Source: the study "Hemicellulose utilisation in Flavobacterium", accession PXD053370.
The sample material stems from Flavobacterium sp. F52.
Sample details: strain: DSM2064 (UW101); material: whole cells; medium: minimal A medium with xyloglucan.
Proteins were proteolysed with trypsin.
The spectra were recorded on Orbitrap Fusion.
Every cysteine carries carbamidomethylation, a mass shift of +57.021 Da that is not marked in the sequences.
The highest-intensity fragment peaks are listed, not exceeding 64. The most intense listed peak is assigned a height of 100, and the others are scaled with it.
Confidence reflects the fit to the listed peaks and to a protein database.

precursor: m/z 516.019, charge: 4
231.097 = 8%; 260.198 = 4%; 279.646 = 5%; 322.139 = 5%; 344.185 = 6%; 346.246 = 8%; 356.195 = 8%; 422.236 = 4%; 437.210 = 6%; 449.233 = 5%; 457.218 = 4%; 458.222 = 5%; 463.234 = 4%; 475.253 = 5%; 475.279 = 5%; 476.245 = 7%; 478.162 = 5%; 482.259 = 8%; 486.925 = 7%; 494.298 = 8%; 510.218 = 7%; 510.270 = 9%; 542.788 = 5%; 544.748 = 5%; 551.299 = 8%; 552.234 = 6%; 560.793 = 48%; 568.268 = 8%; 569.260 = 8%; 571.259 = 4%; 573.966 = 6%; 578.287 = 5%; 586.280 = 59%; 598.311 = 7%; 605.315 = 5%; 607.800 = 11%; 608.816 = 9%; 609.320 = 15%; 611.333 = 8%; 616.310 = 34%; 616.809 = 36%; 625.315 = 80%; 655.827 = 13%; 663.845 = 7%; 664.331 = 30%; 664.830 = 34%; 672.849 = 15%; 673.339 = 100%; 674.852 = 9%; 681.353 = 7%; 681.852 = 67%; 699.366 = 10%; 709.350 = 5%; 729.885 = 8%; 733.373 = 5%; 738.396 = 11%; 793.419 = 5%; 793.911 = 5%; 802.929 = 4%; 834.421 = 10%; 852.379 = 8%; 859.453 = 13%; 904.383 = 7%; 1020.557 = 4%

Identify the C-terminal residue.
The residue is lysine (K).

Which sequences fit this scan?
TEINQLIETGKTEEEAKK, probability 90%

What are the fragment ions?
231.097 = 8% b2; 260.198 = 4% unknown; 279.646 = 5% unknown; 322.139 = 5% unknown; 344.185 = 6% b3; 346.246 = 8% y3; 356.195 = 8% unknown; 422.236 = 4% unknown; 437.210 = 6% unknown; 449.233 = 5% unknown; 457.218 = 4% unknown; 458.222 = 5% b4; 463.234 = 4% unknown; 475.253 = 5% unknown; 475.279 = 5% y4; 476.245 = 7% unknown; 478.162 = 5% unknown; 482.259 = 8% unknown; 486.925 = 7% unknown; 494.298 = 8% unknown; 510.218 = 7% unknown; 510.270 = 9% y9^2+; 542.788 = 5% unknown; 544.748 = 5% unknown; 551.299 = 8% unknown; 552.234 = 6% unknown; 560.793 = 48% y10^2+; 568.268 = 8% b5-H2O; 569.260 = 8% b5-NH3; 571.259 = 4% unknown; 573.966 = 6% unknown; 578.287 = 5% unknown; 586.280 = 59% b5; 598.311 = 7% unknown; 605.315 = 5% b11-H2O^2+; 607.800 = 11% unknown; 608.816 = 9% unknown; 609.320 = 15% unknown; 611.333 = 8% unknown; 616.310 = 34% y11-H2O^2+; 616.809 = 36% y11-NH3^2+; 625.315 = 80% y11^2+; 655.827 = 13% unknown; 663.845 = 7% unknown; 664.331 = 30% unknown; 664.830 = 34% unknown; 672.849 = 15% y12-H2O^2+; 673.339 = 100% y12-NH3^2+; 674.852 = 9% unknown; 681.353 = 7% b6-H2O; 681.852 = 67% y12^2+; 699.366 = 10% b6; 709.350 = 5% unknown; 729.885 = 8% y13-NH3^2+; 733.373 = 5% y6; 738.396 = 11% y13^2+; 793.419 = 5% y14-H2O^2+; 793.911 = 5% b14^2+; 802.929 = 4% unknown; 834.421 = 10% y7; 852.379 = 8% unknown; 859.453 = 13% y15^2+; 904.383 = 7% unknown; 1020.557 = 4% unknown